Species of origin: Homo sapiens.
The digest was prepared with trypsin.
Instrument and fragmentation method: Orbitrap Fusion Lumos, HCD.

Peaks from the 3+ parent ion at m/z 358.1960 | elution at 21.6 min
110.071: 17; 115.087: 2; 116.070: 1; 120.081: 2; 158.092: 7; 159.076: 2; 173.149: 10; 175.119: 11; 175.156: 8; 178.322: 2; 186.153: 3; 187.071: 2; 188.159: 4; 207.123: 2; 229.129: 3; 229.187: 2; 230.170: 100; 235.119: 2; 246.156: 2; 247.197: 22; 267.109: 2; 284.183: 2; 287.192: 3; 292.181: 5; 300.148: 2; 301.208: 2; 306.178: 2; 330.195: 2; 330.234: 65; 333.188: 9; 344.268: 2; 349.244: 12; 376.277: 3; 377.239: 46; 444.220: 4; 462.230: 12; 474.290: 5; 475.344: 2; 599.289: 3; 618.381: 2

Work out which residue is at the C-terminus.
R, that is, arginine.

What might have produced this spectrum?
(+229.16)-FPHESAR
How sure: firm
Could also be: none

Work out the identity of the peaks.
imm. H = 110.071; imm. F = 120.081; y1-NH3 = 158.092; y1 = 175.119; y2-NH3 = 229.129; tag ion = 230.170; y2 = 246.156; y5^2+ = 300.148; b3^2+ = 306.178; y3 = 333.188; a1 = 349.244; b1 = 377.239; y4-H2O = 444.220; y4 = 462.230; b2 = 474.290; y5 = 599.289

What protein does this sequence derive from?
Superkiller complex protein 3 (SKIC3, Q6PGP7), residues 215 to 221.

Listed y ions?
y1, y2, y3, y4 and y5.

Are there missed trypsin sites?
No, none.

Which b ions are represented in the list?
b1, b2 and b3.